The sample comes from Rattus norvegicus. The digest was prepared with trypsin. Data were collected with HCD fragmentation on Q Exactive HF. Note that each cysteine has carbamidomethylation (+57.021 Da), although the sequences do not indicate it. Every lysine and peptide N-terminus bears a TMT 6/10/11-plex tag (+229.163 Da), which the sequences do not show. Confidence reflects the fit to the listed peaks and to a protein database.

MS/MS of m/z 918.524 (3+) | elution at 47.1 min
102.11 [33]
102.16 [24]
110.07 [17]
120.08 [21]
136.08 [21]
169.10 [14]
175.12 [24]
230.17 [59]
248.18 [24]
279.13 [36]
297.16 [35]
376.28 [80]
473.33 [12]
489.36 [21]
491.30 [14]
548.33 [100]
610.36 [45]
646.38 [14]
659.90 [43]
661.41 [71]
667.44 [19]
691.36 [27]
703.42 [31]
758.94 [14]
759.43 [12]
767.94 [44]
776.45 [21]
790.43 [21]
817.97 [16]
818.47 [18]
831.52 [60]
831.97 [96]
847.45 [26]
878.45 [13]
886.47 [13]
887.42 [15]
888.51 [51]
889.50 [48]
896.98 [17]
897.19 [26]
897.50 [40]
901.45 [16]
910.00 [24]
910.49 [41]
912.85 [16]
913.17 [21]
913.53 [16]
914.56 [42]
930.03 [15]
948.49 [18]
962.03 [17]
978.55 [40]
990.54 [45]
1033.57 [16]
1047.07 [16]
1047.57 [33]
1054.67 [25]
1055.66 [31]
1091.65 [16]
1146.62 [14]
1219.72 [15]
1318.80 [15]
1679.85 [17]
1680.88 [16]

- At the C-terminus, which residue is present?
  Lysine (K)

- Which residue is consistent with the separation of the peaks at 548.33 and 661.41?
  A residue mass of 113.08, that of leucine or isoleucine (L/I), matches the observed gap of 113.08.

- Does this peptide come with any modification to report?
  Yes, namely oxidation on M14.

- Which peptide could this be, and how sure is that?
  KFVGGSGQVSEQIM(+15.99)GLLGDK
Conf.: firm, 98%

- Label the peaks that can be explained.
  376.28 y1+ | 491.30 y2+ | 548.33 y3+ | 661.41 y4+ | 831.52 y6+ | 978.55 y7+ | 1219.72 b8+ | 610.36 b8++ | 1318.80 b9+ | 659.90 b9++ | 703.42 b10++ | 767.94 b11++ | 831.97 b12++ | 888.51 b13++ | 962.03 b14++ | 990.54 b15++ | 1047.07 b16++ | 914.56 y7-CH4SO+ | 758.94 b11-H2O++ | 759.43 b11-NH3++ | 897.19 p-CH4SO+++ | 912.85 p-NH3+++ | 120.08 F immonium | 230.17 whole tag | 1047.57 b16++ isotope